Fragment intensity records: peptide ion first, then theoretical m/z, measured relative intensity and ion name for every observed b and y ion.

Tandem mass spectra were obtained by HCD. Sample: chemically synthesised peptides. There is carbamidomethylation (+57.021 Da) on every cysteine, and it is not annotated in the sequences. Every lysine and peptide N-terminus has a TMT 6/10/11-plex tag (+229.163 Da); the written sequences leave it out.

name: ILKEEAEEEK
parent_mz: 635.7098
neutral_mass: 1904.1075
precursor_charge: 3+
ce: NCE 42
Ion m/z	rel. int.	annotation
343.25	999	b1
376.28	679	y1
407.30	200	b3++
456.34	420	b2
471.82	310	b4++
505.32	400	y2
536.34	450	b5++
571.86	180	b6++
634.36	310	y3
636.38	420	b7++
700.91	180	b8++
725.40	120	y8++
763.40	190	y4
765.43	120	b9++
781.94	250	y9++
813.60	50	b3
834.44	260	y5
942.64	40	b4
963.48	170	y6
1071.68	50	b5
1092.53	160	y7
1142.72	20	b6
1271.76	30	b7
1400.80	30	b8

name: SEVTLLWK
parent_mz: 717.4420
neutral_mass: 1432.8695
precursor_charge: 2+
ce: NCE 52
Ion m/z	rel. int.	annotation
317.20	450	b1
376.28	320	y1
446.24	999	b2
545.31	460	b3
562.36	130	y2
646.36	420	b4
675.44	40	y3
759.45	80	b5

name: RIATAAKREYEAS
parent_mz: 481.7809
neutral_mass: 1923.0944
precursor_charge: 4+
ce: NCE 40
Ion m/z	rel. int.	annotation
106.05	999	y1
177.09	454	y2
193.64	726	b1++
285.70	91	b3++
336.22	182	b4++
371.74	424	b5++
386.27	151	b1
390.93	575	b7+++
407.26	151	b6++
485.98	91	b9+++
583.35	303	b11+++
591.82	212	y8++
627.34	454	y9++
677.86	424	y10++
713.38	333	y11++
769.92	212	y12++

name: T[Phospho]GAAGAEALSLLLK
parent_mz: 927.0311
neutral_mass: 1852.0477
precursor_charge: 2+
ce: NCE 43
Ion m/z	rel. int.	annotation
376.28	999	y1
411.18	170	b1
468.21	110	b2
489.36	629	y2
539.24	130	b3
602.44	360	y3
610.28	90	b4
667.30	70	b5
715.53	150	y4
738.34	50	b6
802.56	240	y5
867.38	80	b7
915.64	80	y6
938.42	70	b8
986.68	100	y7
1115.72	40	y8
1243.78	40	y10
1314.82	30	y11
1442.88	30	y13

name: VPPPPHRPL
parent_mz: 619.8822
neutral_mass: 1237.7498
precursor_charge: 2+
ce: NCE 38
Ion m/z	rel. int.	annotation
229.15	30	y2
310.19	40	y5++
329.24	849	b1
358.71	150	y6++
385.26	30	y3
407.24	160	y7++
426.29	50	b2
427.76	10	b6++
455.77	200	y8++
505.81	80	b7++
522.31	20	y4
523.34	10	b3
619.37	300	y5
716.42	160	y6
813.47	120	y7
910.53	999	y8
1010.61	20	b7

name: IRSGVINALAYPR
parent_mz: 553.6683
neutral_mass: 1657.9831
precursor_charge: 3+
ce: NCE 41
Ion m/z	rel. int.	annotation
175.12	455	y1
250.18	122	b2++
272.17	444	y2
293.70	33	b3++
322.21	178	b4++
343.25	67	b1
371.74	189	b5++
428.28	144	b6++
435.24	222	y3
485.31	910	b7++
499.36	22	b2
506.27	877	y4
520.82	999	b8++
577.37	511	b9++
586.39	11	b3
612.88	366	b10++
619.36	400	y5
643.41	55	b4
690.39	333	y6
694.42	33	b11++
742.48	144	b5
804.44	366	y7
855.56	67	b6
917.52	89	y8
969.60	78	b7
1040.64	78	b8
1073.61	33	y10
1160.64	33	y11
1224.76	22	b10

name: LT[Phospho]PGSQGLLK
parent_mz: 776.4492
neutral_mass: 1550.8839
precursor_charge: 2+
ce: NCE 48
Ion m/z	rel. int.	annotation
343.25	999	b1
376.28	999	y1
489.36	390	y2
524.27	30	b2
602.44	90	y3
659.47	230	y4
787.52	30	y5
874.56	40	y6
931.58	40	y7
1028.63	90	y8

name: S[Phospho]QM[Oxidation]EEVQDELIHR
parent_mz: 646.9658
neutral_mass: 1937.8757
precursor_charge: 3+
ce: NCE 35
Ion m/z	rel. int.	annotation
175.12	939	y1
269.68	40	y4++
312.18	609	y2
391.71	30	y6++
397.17	130	b1
425.26	539	y3
455.74	60	y7++
525.23	290	b2
538.35	529	y4
667.39	739	y5
672.26	529	b3
782.42	999	y6
801.31	460	b4
910.47	799	y7
930.35	539	b5
1009.54	300	y8
1029.42	140	b6
1138.59	180	y9

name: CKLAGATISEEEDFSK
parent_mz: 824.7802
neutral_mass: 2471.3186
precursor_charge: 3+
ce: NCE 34
Ion m/z	rel. int.	annotation
374.23	70	b2++
376.28	659	y1
430.78	90	b3++
463.31	420	y2
466.29	240	b4++
494.80	150	b5++
530.32	509	b6++
580.85	999	b7++
610.38	500	y3
637.39	440	b8++
680.90	370	b9++
725.40	330	y4
745.43	350	b10++
747.46	70	b2
809.95	380	b11++
854.45	250	y5
874.47	110	b12++
931.98	340	b13++
983.49	170	y6
1005.52	70	b14++
1059.64	50	b6
1112.53	140	y7
1199.56	240	y8

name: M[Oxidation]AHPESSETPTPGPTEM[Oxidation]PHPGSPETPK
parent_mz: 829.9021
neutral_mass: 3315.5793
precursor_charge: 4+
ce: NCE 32
Ion m/z	rel. int.	annotation
293.15	55	b3++
376.28	41	y1
400.74	27	y5++
406.20	164	b5++
444.26	27	y6++
448.24	27	b2
449.72	110	b6++
473.33	205	y2
493.23	55	b7++
521.29	274	y8++
557.76	534	b8++
574.38	68	y3
583.96	68	y14+++
585.30	397	b3
608.28	630	b9++
635.32	643	y16+++
638.35	41	y10++
656.81	55	b10++
669.00	55	y17+++
701.35	68	y18+++
707.33	178	b11++
711.87	55	y11++
735.03	41	y19+++
800.47	123	y5
811.40	41	b5
826.91	27	y13++
875.44	178	y14++
898.43	41	b6
903.95	150	y15++
911.44	41	y24+++
944.53	41	y7
952.47	999	y16++
1003.00	137	y17++
1041.58	260	y8
1051.52	616	y18++
1102.05	68	y19++
1114.50	82	b8
1215.55	123	b9
1275.69	68	y10